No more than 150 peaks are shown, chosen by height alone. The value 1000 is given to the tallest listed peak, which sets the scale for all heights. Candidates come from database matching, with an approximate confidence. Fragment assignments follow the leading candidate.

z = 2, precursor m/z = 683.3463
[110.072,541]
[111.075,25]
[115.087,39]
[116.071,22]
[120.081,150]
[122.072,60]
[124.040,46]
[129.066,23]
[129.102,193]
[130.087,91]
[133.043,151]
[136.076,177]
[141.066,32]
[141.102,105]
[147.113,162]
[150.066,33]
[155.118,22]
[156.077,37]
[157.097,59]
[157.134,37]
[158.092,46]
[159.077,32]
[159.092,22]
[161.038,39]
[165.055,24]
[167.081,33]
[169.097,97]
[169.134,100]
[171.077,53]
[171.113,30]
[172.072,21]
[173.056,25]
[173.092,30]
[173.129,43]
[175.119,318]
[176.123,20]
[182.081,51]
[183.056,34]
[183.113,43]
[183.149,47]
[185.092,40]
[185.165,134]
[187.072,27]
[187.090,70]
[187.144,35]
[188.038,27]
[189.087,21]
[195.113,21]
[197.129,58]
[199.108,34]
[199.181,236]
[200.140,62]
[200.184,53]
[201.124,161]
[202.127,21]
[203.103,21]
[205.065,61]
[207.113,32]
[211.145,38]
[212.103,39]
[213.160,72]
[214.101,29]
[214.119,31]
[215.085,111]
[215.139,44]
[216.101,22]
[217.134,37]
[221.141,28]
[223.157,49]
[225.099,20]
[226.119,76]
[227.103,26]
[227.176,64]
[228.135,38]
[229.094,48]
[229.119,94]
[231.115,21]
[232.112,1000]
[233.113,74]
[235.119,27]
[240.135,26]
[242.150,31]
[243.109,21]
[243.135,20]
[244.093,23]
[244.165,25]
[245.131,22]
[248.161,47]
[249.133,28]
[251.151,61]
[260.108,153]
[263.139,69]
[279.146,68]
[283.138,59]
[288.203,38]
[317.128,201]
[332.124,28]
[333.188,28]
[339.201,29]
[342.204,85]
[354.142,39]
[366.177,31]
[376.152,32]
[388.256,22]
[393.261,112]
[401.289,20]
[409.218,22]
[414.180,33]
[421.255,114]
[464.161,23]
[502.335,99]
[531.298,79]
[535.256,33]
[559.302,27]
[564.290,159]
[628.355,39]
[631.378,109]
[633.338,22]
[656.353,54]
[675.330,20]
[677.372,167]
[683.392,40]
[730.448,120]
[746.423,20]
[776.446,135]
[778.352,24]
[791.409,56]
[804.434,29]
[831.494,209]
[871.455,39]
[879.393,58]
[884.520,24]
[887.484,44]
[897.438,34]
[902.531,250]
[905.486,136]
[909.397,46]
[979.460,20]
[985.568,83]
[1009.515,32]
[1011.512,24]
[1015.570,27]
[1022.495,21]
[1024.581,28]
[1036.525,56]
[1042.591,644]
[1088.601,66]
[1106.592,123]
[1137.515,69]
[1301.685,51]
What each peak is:
a1 133.043
y1-NH3 158.092
y1 175.119
y1 isotope 176.123
a2 232.112
a2 isotope 233.113
b2 260.108
y2 288.203
b3 317.128
y3 401.289
b4 464.161
y4 502.335
y5 631.378
y6 730.448
y7 831.494
y8-H2O 884.520
y8 902.531
y9-CH4SO 985.568
y10-CH4SO 1042.591
y10 1106.592
Sequence: C(cam)VGM(ox)ATVETLLR
Probability correct: 99%
Calculated monoisotopic mass: 1364.6792 Da | Error: -0.8 ppm | Intensity explained: 34% | Bond coverage: 10 of 11 | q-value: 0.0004 | Residues whose order the peaks leave open: C1-V2

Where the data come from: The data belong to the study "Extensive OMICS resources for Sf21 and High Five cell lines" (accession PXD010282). The study's record names Spodoptera frugiperda and Trichoplusia ni. Experimental condition: strain: Sf21; material: cells; extract: tryptic peptides, high pH reversed-phase prefractionated; method: MaxQuant Andromeda peak list, HCD FTMS. The digestion used trypsin. Peaks come from MaxQuant's processed lists, in which most multiply charged fragments are given as 1+.